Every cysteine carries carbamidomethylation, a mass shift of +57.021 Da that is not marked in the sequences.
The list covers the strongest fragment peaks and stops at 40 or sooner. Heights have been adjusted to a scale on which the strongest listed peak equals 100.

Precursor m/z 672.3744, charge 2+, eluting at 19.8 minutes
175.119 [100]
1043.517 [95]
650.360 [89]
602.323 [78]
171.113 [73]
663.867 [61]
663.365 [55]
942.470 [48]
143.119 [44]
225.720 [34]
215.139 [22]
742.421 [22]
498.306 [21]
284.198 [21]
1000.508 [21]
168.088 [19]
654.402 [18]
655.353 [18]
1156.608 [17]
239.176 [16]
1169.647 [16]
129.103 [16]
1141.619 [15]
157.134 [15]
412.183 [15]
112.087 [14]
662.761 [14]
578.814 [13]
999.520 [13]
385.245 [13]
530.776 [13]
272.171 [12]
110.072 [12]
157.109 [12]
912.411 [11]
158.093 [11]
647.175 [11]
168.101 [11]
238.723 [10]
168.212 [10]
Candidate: VAITSNRPQTTR [strong]
Modified residues: none | Precursor mass error: +1.9 ppm | Explained intensity: 63% | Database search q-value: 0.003 | Residues whose order the peaks leave open: V1-A2, S5-R7, P8-T11
Interpreted peaks:
175.119 [100] y1
1043.517 [95] y9-NH3
650.360 [89] none
602.323 [78] y5
171.113 [73] b2
663.867 [61] parent-NH3 2+
663.365 [55] parent-H2O 2+
942.470 [48] y8-NH3
143.119 [44] a2
225.720 [34] none
215.139 [22] internal IT
742.421 [22] b7
498.306 [21] none
284.198 [21] b3
1000.508 [21] none
168.088 [19] none
654.402 [18] none
655.353 [18] none
1156.608 [17] y10-NH3
239.176 [16] none
1169.647 [16] none
129.103 [16] none
1141.619 [15] none
157.134 [15] none
412.183 [15] none
112.087 [14] imm R-NH3
662.761 [14] none
578.814 [13] y10-NH3 2+
999.520 [13] none
385.245 [13] b4
530.776 [13] y9 2+
272.171 [12] none
110.072 [12] none
157.109 [12] y1-H2O
912.411 [11] none
158.093 [11] y1-NH3
647.175 [11] none
168.101 [11] none
238.723 [10] none
168.212 [10] none

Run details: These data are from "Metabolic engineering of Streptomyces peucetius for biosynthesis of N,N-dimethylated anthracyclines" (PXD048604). Species of origin: Streptomyces peucetius subsp. caesius. Biomass lysed in SDS buffer, chloroform-methanol precipitation, RapiGest, DTT/iodoacetamide, trypsin digestion, StageTip C18 desalting; nanoLC (HSS T3 C18) on Q Exactive HF, positive DDA, MaxQuant LFQ. The protein sample was treated with trypsin for digestion. The mass spectrometer used was Q Exactive HF, with HCD as the fragmentation method.